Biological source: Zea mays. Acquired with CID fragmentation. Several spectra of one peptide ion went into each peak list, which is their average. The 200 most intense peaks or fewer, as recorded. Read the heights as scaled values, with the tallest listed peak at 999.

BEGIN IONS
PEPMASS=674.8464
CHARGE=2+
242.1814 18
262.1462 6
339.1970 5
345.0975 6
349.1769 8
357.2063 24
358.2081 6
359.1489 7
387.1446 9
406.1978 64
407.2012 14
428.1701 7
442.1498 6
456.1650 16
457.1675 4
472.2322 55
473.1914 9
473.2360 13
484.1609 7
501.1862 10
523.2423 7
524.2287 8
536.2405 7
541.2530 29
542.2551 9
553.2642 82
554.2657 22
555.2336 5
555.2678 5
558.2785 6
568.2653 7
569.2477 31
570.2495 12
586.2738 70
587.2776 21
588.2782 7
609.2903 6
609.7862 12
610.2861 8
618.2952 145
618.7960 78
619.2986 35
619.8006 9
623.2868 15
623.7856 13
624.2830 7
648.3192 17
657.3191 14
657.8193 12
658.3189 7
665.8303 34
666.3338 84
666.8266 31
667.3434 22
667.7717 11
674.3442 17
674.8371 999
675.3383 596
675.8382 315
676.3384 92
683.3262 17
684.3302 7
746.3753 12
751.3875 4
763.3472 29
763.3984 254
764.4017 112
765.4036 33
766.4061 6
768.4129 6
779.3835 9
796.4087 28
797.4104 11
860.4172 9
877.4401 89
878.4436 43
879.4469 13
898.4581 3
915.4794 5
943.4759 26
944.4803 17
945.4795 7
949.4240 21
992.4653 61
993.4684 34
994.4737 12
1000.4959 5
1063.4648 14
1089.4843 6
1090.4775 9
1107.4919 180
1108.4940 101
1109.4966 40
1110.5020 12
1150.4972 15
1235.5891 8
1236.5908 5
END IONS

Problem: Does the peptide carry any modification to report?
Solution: Negative.

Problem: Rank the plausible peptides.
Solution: LKDDNPLFGSSR, near certain, 99%

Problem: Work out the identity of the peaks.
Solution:
ion	m/z
prec++	674.8371
prec++ isotope	675.3383
prec++ 2nd isotope	675.8382
y7+	763.3984
y10+	1107.4919
y11++	618.2952
y7+ isotope	764.4017
y10+ isotope	1108.4940
prec++ 3rd isotope	676.3384
y8+	877.4401
y5+	553.2642
y11++ isotope	618.7960
b5+	586.2738
y4+	406.1978
y9+	992.4653
b4+	472.2322
y8+ isotope	878.4436
y10+ 2nd isotope	1109.4966
y11++ 2nd isotope	619.2986
prec-H2O++	665.8303
y9+ isotope	993.4684
y7+ 2nd isotope	765.4036
b5-NH3+	569.2477
b7+	796.4087
b8+	943.4759
b3+	357.2063
y5+ isotope	554.2657
b5+ isotope	587.2776
b2+	242.1814
b6+	683.3262
b8+ isotope	944.4803
y4+ isotope	407.2012
y8+ 2nd isotope	879.4469
b4+ isotope	473.2360
y11-NH3++	609.7862
b5-NH3+ isotope	570.2495
y9+ 2nd isotope	994.4737
y7-NH3+	746.3753
y10+ 3rd isotope	1110.5020
b7+ isotope	797.4104
y11++ 3rd isotope	619.8006
internal KDDN	473.1914
y8-NH3+	860.4172
b7-NH3+	779.3835
y3+	349.1769
y11-NH3++ isotope	610.2861
y11+	1235.5891
internal KDD	359.1489
b6+ isotope	684.3302
y5-NH3+	536.2405
b5-H2O+	568.2653
b5+ 2nd isotope	588.2782
b8+ 2nd isotope	945.4795
internal PLF	358.2081
y2+	262.1462
a7+	768.4129
y7+ 3rd isotope	766.4061
y10-H2O+	1089.4843
a5+	558.2785
internal DDN	345.0975
y11-H2O++	609.2903
internal DDNP	442.1498
a8+	915.4794
y5+ 2nd isotope	555.2678
b9+	1000.4959
b3-H2O+	339.1970
y11+ isotope	1236.5908

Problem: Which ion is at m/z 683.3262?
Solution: It is b6+ at m/z 683.3262: the first 6 residues (LKDDNP), charge 1+.

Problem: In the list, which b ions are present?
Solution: b2, b3, b4, b5, b6, b7, b8 and b9.